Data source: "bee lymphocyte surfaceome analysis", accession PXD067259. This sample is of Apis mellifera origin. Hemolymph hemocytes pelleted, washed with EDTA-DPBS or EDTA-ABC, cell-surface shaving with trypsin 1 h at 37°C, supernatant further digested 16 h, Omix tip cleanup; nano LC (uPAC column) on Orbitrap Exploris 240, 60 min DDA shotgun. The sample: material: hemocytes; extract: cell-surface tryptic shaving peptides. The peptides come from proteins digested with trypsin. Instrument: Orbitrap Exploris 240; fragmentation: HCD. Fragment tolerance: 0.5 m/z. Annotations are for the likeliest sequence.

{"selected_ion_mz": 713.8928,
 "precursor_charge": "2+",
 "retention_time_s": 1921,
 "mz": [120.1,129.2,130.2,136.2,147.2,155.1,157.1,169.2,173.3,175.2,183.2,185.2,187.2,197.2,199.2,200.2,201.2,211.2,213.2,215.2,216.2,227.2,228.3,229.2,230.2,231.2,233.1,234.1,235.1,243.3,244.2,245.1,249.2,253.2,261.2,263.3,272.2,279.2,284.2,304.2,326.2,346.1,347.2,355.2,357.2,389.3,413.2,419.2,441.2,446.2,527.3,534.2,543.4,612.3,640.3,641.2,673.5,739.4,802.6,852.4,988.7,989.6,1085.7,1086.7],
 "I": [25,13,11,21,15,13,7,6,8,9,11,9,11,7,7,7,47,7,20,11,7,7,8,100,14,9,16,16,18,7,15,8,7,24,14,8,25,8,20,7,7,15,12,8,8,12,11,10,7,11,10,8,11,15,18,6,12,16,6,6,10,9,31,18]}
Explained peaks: 147.2 is y1 +K, 446.2 is y4 +VLS, 673.5 is y7 +GGI, 802.6 is y8 +E, 988.7 is y10 +GE, 1085.7 is y11 +P, 543.4 is y11^2+, 229.2 is b2 +VE, 129.2 is y1-H2O, 211.2 is b2-H2O, 201.2 is a2, 1086.7 is y11 iso1
Peptide: VEIPGEEGGIVLSK, 0.99
Mods: none | Intensity explained: 32% | Backbone bonds with an ion: 7 of 13 | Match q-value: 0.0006 | Protein's organism: Apis mellifera | Precursor neutral mass: 1425.771 Da